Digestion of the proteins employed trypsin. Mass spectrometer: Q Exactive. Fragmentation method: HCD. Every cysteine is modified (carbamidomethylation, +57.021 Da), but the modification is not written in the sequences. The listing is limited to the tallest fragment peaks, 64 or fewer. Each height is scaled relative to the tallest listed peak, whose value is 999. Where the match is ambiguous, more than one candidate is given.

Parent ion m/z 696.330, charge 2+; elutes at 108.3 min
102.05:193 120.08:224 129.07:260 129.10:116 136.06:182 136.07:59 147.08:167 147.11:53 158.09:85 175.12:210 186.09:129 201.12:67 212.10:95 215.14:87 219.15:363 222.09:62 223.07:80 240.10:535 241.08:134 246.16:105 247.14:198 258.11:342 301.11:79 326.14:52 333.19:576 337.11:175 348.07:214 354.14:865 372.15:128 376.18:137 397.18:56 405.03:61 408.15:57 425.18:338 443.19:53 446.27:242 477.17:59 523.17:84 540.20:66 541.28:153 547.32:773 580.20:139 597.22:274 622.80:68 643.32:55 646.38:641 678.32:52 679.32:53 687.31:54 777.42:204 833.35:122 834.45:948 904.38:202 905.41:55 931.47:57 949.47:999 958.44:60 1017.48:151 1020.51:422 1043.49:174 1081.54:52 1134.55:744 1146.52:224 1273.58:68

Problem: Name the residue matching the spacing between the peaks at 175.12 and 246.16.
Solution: A difference of 71.04 is observed; it matches alanine (A), residue mass 71.04.

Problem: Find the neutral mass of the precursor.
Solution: By the relation M = (m/z − 1.00728) × 2, M is 1390.645 Da.

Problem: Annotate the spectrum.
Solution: 102.05 -> a1, 158.09 -> y1-NH3, 175.12 -> y1, 186.09 -> int NA, 201.12 -> int VT, 215.14 -> int TI, 240.10 -> b2-H2O, 241.08 -> b2-NH3, 246.16 -> y2, 258.11 -> b2, 301.11 -> int NAD, 333.19 -> y3, 354.14 -> b3-H2O, 372.15 -> b3, 425.18 -> b4-H2O, 443.19 -> b4, 446.27 -> y4, 540.20 -> b5-H2O, 547.32 -> y5, 597.22 -> b6-H2O, 622.80 -> y12-H2O++, 646.38 -> y6, 777.42 -> y7, 834.45 -> y8, 931.47 -> y9-H2O, 949.47 -> y9, 1020.51 -> y10, 1134.55 -> y11

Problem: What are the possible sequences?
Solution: EQNADGMVTISAR
Confidence in the match: 0.99

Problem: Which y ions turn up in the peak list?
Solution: y1, y2, y3, y4, y5, y6, y7, y8, y9, y10 and y11.

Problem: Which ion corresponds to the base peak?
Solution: m/z 949.47 is identified as y9, representing the last 9 residues (DGMVTISAR), charge 1+.

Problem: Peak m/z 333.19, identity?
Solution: m/z 333.19 represents y3, namely the last 3 residues (SAR), charge 1+.

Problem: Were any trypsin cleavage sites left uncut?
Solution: There are none.